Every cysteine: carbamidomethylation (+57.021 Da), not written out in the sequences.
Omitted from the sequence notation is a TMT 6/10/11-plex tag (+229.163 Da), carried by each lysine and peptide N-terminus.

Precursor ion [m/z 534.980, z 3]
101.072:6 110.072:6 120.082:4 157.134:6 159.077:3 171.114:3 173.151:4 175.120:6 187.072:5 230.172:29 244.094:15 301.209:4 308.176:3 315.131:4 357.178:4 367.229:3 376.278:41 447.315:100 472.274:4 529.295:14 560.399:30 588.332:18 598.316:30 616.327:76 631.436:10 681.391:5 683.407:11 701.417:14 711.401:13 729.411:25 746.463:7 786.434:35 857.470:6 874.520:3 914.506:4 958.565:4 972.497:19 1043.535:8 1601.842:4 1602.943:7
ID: AGGGGSIGADAIAK
Confidence: 0.99
Mods: only the fixed ones
Chemical formula: C63[13C]8H121N17[15N]2O22
Intensity explained: 88%
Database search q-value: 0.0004
Observed mass: 1601.918 Da
Order not fixed by the main ion series: none
Marked peaks: [(447.32, "y2"), (616.33, "b6"), (376.28, "y1"), (786.43, "b8"), (598.32, "b6-18"), (560.40, "y3"), (230.17, "intact tag"), (729.41, "b7"), (972.50, "b10"), (588.33, "a6"), (244.09, "int(GAD)"), (529.30, "b5"), (701.42, "a7"), (711.40, "b7-18"), (631.44, "y4"), (1043.54, "b11"), (746.46, "y5"), (857.47, "b9"), (187.07, "int(AD)"), (472.27, "b4"), (315.13, "int(GADA)"), (301.21, "b1"), (357.18, "int(IGAD)"), (159.08, "int(AD-28)"), (874.52, "y7"), (171.11, "int(IG)")]

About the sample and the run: This one is from Cupriavidus necator H16. Sample conditions: strain: H16; material: cells. The proteins had been digested by trypsin. Spectra were acquired on Q Exactive. Note that fragments of known charge are reported as if singly charged.